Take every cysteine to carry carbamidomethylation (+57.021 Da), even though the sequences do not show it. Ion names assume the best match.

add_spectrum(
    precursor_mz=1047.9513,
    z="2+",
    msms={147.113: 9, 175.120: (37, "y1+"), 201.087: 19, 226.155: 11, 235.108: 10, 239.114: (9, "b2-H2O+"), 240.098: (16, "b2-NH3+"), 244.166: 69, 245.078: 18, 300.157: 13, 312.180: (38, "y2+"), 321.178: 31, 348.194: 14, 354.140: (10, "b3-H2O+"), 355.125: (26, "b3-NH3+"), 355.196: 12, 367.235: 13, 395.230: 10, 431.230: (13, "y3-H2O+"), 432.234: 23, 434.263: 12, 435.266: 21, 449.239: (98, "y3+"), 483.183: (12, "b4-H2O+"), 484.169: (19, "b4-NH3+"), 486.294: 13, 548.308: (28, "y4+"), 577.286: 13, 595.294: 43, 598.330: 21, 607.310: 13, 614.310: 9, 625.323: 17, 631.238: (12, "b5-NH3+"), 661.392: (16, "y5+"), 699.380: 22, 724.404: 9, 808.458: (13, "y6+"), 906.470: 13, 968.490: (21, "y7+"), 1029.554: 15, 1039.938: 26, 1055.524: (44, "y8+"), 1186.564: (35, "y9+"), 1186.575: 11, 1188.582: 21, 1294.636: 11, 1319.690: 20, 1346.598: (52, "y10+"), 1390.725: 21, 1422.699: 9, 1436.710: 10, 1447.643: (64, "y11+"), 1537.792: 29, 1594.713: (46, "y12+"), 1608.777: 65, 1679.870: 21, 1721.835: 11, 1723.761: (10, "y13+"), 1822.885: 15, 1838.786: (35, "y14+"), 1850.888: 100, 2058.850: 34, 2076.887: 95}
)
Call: QQDEFTCMSCFLVHHR
Match probability: 99%
Modifications: only the fixed ones | Elemental formula: C88H131N27O27S3 | Calculated monoisotopic mass: 2093.8870 Da | Precursor error: +0.5 ppm | Bonds covered: 14 of 15 | Protein's organism: Streptomyces rimosus | Precursor neutral mass: 2093.888 Da | Order taken from the database: none

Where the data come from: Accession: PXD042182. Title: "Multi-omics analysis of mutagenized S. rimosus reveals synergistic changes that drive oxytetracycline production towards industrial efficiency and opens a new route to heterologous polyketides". Sampled organism(s): Streptomyces rimosus subsp. rimosus. Recorded for this sample: material: cells. Proteins were proteolysed with trypsin. What were the spectra measured on? Q Exactive HF. Multiply charged fragments may be listed at their singly charged m/z, since the data were charge-deconvoluted.